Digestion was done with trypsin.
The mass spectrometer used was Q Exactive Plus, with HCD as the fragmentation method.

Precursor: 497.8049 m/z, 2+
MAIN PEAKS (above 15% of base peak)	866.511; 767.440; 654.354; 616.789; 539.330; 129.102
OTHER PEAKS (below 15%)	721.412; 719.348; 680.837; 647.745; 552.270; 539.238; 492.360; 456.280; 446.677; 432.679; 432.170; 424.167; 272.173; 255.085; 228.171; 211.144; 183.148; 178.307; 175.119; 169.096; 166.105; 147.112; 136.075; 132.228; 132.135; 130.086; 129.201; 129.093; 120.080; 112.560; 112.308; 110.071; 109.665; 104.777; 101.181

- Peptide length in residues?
  Number of residues: 9.

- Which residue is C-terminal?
  Arginine, symbol R.

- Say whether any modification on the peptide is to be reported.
  The answer is no.

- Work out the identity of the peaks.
  y1 +R	175.119
y2 +P	272.173
y5 +PVA	539.330
y6 +D	654.354
y7 +I	767.440
y8 +V	866.511
b2 +KV	228.171
b4 +ID	456.280
b2-NH3	211.144
int AP	169.096

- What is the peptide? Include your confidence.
  #1 KVIDPVAPR (99%)